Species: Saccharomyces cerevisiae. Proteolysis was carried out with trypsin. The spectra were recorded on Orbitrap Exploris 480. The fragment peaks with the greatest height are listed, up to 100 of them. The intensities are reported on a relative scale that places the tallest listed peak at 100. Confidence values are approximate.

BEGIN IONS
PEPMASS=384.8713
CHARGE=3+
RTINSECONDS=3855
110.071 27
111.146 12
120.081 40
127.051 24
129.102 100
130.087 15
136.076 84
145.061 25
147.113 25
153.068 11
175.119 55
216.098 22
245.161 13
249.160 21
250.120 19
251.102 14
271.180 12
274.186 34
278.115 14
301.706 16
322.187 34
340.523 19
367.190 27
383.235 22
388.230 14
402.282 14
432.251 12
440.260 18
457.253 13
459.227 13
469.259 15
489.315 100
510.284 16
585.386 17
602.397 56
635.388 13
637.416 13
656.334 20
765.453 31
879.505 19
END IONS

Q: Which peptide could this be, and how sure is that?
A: DGTNYLSKVR
Confidence: very strong

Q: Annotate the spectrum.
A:
| m/z | ion |
|---|---|
| 175.119 | y1 |
| 274.186 | y2 |
| 402.282 | y3 |
| 489.315 | y4 |
| 245.161 | y4^2 |
| 602.397 | y5 |
| 301.706 | y5^2 |
| 765.453 | y6 |
| 383.235 | y6^2 |
| 879.505 | y7 |
| 440.260 | y7^2 |
| 510.284 | y9-H2O^2 |
| 145.061 | a2 |
| 216.098 | int. TN |
| 250.120 | int. NY-CO |
| 278.115 | int. NY |
| 136.076 | Imm-Y |

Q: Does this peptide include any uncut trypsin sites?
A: 1, after K8.

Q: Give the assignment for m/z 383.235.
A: The signal at m/z 383.235 is annotated y6^2: the last 6 residues (YLSKVR), charge 2+.

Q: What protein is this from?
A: High-affinity hexose transporter HXT6 (HXT6, P39003), residues 105 to 114 (other genes whose proteins hold it: 1).

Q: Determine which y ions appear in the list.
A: y1, y2, y3, y4, y5, y6 and y7.